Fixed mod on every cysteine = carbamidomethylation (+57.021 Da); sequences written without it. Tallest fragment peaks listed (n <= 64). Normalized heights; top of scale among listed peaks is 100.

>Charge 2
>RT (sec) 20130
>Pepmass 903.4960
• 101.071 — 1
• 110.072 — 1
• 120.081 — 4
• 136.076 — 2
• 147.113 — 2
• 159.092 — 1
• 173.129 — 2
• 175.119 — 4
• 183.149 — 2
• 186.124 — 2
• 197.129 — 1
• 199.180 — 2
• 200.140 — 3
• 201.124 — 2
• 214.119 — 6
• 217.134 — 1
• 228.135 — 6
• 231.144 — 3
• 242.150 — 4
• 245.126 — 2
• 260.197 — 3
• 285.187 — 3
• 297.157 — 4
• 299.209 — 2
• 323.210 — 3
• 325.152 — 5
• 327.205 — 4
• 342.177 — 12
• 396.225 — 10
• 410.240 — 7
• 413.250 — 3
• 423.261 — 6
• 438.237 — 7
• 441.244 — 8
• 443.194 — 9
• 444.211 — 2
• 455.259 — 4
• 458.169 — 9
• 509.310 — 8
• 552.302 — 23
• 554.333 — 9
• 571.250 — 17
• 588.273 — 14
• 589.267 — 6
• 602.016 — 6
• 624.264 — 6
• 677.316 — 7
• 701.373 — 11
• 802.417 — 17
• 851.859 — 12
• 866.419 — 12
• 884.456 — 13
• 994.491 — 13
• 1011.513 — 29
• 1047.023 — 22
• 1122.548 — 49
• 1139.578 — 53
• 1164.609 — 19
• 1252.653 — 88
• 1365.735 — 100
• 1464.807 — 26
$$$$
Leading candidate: GGVQVLLQQW[Dioxidation]IEYIK, probability 0.85; else other, probability 0.15
Modified residues: dioxidation on W10 | Elemental formula: C84H132N20O24 | Calculated monoisotopic mass: 1804.9723 Da | Explained intensity: 67% | Cleavages seen: 10 of 14 | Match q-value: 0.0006 | Organism: Homo sapiens | Neutral mass: 1804.977 Da
Ion assignments: 147.11 (y1), 260.20 (y2), 423.26 (y3), 552.30 (y4), 1011.51 (y7), 1139.58 (y8), 1252.65 (y9), 1365.74 (y10), 1464.81 (y11), 214.12 (b3), 342.18 (b4), 441.24 (b5), 554.33 (b6), 866.42 (y6-NH3), 994.49 (y7-NH3), 1122.55 (y8-NH3), 325.15 (b4-NH3), 186.12 (a3), 413.25 (a5), 200.14 (VQ-CO internal), 228.14 (VQ internal), 242.15 (LQ internal), 327.21 (VQV internal), 624.26 (W[Dioxidation]IEY internal), 101.07 (imm. Q), 136.08 (imm. Y), 159.09 (imm. W)

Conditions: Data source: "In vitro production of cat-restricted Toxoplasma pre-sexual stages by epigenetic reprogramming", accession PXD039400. The study's record names Homo sapiens and Toxoplasma gondii RH. The digest was prepared with trypsin. The mass spectrometer used for acquisition was Q Exactive HF.